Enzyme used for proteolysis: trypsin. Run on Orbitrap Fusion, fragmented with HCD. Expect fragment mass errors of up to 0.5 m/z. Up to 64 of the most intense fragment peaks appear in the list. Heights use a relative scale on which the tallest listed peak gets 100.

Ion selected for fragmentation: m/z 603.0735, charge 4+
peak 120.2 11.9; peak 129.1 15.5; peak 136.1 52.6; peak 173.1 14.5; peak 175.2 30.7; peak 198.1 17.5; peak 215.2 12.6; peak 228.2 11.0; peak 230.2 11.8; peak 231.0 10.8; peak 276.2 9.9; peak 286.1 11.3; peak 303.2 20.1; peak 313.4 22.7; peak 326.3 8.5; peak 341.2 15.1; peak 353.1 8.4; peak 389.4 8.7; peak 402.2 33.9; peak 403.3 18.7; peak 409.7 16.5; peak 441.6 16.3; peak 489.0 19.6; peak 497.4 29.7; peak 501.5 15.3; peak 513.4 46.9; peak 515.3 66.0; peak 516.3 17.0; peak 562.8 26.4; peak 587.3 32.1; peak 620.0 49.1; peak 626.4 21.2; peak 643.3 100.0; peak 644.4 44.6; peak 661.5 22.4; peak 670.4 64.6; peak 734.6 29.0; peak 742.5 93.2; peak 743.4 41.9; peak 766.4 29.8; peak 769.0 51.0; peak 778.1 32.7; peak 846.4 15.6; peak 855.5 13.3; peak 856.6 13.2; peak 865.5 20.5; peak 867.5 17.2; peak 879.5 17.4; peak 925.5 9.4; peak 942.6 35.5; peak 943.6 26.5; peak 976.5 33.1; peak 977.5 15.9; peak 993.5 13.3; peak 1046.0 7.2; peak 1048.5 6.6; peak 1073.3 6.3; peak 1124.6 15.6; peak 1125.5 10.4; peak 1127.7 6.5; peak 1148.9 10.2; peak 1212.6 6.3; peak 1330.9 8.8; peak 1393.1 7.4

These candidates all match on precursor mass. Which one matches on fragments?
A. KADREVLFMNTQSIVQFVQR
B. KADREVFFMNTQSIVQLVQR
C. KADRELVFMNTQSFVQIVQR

B fits best. For the b and y ions, the match counts are 8 for A, 18 for B and 10 for C.

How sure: very high
Annotated peaks: y1 +R 175.2; y2 +Q 303.2; y3 +V 402.2; y4 +L 515.3; y5 +Q 643.3; y6 +V 742.5; y7 +I 855.5; y8 +S 942.6; y17^2 1048.5; b7 846.4; b8 +F 993.5; b8^2 497.4; b9 +M 1124.6; b9^2 562.8; b10^2 +N 620.0; b11^2 +T 670.4; b12^2 +Q 734.6; b13^2 +S 778.1; y5-17 626.4; y8-17 925.5; b8-17 976.5; b11-18^2 661.5; b13-18^2 769.0; b18-17^2 1046.0; immonium F 120.2; y4 isotope 516.3; y5 isotope 644.4; y6 isotope 743.4; y8 isotope 943.6; b8-17 isotope 977.5; b9 isotope 1125.5